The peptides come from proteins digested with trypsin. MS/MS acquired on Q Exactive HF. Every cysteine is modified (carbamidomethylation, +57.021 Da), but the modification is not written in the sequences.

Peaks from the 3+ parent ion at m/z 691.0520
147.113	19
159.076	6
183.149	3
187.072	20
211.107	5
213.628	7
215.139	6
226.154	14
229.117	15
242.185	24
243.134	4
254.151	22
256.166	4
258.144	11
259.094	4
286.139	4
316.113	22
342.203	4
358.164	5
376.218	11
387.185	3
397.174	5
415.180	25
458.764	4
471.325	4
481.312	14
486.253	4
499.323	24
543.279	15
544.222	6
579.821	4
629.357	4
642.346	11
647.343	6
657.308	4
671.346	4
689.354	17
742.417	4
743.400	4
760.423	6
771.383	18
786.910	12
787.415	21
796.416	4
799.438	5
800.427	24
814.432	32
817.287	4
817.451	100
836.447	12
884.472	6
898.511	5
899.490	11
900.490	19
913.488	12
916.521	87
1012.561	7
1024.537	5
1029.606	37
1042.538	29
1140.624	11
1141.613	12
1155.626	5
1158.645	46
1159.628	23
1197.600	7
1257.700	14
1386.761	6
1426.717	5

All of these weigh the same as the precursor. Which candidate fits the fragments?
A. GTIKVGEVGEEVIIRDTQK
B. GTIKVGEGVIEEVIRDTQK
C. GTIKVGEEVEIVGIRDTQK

It's C: GTIKVGEEVEIVGIRDTQK.

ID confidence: 99%
Peak annotations: 147.113 y1 +K; 376.218 y3 +TQ; 647.343 y5 +RD; 760.423 y6 +I; 817.451 y7 +G; 916.521 y8 +V; 458.764 y8^2; 1029.606 y9 +I; 1158.645 y10 +E; 579.821 y10^2; 1257.700 y11 +V; 629.357 y11^2; 1386.761 y12 +E; 786.910 y14^2 +GE; 836.447 y15^2 +V; 900.490 y16^2 +K; 159.076 b2 +GT; 499.323 b5 +IKV; 814.432 b8 +GEE; 913.488 b9 +V; 1042.538 b10 +E; 1155.626 b11 +I; 258.144 y2-NH3; 742.417 y6-H2O; 743.400 y6-NH3; 799.438 y7-H2O; 800.427 y7-NH3; 898.511 y8-H2O; 899.490 y8-NH3; 1012.561 y9-NH3; 1140.624 y10-H2O; 1141.613 y10-NH3; 254.151 b3-H2O; 481.312 b5-H2O; 796.416 b8-H2O; 1024.537 b10-H2O; 471.325 a5; 187.072 internal GE; 211.107 internal EV-H2O; 215.139 internal TI; 229.117 internal EV; 242.185 internal IK; 243.134 internal EI; 259.094 internal EE; 286.139 internal VGE; 316.113 internal GEE; 342.203 internal VEI; 415.180 internal VGEE; 787.415 y14^2 13C